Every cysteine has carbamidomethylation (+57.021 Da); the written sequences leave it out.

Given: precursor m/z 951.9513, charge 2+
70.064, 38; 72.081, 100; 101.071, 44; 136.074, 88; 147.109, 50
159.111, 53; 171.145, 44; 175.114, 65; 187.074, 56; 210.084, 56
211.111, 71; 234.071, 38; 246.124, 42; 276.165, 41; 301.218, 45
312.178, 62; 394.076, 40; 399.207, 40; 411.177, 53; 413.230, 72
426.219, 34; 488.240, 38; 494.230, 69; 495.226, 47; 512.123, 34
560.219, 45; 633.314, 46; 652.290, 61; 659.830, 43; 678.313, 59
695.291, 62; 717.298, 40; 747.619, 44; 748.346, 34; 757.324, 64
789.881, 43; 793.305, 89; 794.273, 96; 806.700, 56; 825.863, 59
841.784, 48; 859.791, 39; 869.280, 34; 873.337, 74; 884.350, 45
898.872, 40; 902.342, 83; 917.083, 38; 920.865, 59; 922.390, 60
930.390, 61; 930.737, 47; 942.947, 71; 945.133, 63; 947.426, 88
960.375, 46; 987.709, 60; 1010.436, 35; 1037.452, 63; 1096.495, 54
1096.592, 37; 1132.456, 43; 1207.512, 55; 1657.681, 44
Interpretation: (pyro)-QVDSVSAAVLDSDAYSHR
Reliability: highly likely, 90%
Close rivals: n/a
PTMs: cyclisation to pyroglutamate on the N-terminus
Intensity explained: 20%
Bonds covered: 5 of 17
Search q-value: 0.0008
Organism: Haloferax mediterranei
Observed mass: 1901.888 Da
Order not shown by the fragments: Q1-V2, D3-S12, A14-Y15, H17-R18
Labelled peaks:
312.178,y2
399.207,y3
633.314,y5
748.346,y6
211.111,b2
494.230,b5-H2O
652.290,b7-H2O
942.947,prec-H2O^2
72.081,immonium V
101.071,immonium Q
136.074,immonium Y

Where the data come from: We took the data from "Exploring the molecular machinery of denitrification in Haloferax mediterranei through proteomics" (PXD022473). The biological material was derived from Haloferax mediterranei ATCC 33500. Enzymatic digestion was performed using trypsin. Fragmentation technique: CID.